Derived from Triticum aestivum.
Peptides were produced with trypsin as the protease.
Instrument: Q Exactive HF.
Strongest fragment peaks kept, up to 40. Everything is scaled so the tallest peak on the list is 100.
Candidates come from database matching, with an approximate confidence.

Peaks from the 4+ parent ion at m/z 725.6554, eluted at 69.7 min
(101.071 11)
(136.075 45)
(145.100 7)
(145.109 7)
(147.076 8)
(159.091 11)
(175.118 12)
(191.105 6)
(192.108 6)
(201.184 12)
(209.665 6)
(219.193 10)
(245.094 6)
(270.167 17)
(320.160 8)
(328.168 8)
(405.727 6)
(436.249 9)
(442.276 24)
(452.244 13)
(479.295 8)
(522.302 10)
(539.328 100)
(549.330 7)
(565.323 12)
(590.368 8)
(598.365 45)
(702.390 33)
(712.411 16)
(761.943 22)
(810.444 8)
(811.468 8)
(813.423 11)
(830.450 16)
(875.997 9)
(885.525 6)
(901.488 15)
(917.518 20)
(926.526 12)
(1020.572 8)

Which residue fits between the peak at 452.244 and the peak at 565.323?
The step is 113.079; leucine or isoleucine (L/I) has residue mass 113.084 and matches it.

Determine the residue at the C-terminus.
Arginine, i.e. R.

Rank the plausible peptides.
[+304.2054]-M[+15.9949]IPTK[+304.2054]PMVVETFAQYPPLGR
Match confidence: 90%
Next best: [+304.2054]-MIPTK[+304.2054]PM[+15.9949]VVETFAQYPPLGR (5%)

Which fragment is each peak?
y1 at 175.118, y4 at 442.276, y5 at 539.328, y5++ at 270.167, y6 at 702.390, y7 at 830.450, y8 at 901.488, b1 at 452.244, b2 at 565.323, b5++ at 598.365, b7++ at 712.411, b8++ at 761.943, b9++ at 811.468, b10++ at 875.997, b11++ at 926.526, y5-NH3 at 522.302, y7-NH3 at 813.423, b11-H2O++ at 917.518, internal TFA at 320.160, internal PMV at 328.168, imm Q at 101.071, imm Y at 136.075

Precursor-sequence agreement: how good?
theoretical_mz=725.6563; error=-1.2 ppm.

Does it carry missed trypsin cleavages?
No missed sites.

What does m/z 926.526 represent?
What appears at m/z 926.526 is b11++, namely the first 11 residues (MIPTKPMVVET), charge 2+.